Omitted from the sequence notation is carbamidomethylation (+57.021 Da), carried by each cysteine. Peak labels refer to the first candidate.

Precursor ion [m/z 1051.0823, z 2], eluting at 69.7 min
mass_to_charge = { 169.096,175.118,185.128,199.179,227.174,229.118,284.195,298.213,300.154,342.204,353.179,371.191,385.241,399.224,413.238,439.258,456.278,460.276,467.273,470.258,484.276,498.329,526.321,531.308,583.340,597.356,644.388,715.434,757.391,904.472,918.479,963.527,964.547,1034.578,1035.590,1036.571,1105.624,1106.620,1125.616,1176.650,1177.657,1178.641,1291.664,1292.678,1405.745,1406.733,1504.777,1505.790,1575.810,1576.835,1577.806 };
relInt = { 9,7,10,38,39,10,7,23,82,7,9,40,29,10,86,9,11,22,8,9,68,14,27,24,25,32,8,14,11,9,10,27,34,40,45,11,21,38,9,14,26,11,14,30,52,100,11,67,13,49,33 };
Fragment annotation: y4 (460.276) | y5 (531.308) | y6 (644.388) | y7 (715.434) | y9 (963.527) | y10 (1034.578) | y11 (1105.624) | y12 (1176.650) | y13 (1291.664) | y14 (1405.745) | y15 (1504.777) | y16 (1575.810) | b2 (227.174) | b3 (298.213) | b4 (413.238) | b5 (526.321) | b6 (597.356) | a2 (199.179) | a4 (385.241) | int(LAV) (284.195) | int(LAD) (300.154) | int(ADLA) (371.191) | int(DLAV) (399.224) | y10 isotope (1035.590)
Suggested sequence: ILADLAVNDAAAFTALAELAK
Chance of being right: 0.99
Theoretical neutral mass: 2100.1467 Da
Matched intensity: 53%
Bond coverage: 15 of 20
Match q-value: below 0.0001

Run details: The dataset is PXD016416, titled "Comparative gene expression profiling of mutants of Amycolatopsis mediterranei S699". Species sampled: Amycolatopsis mediterranei S699. The sample: material: cells. Proteolytic enzyme: trypsin. The peptides were measured on Q Exactive.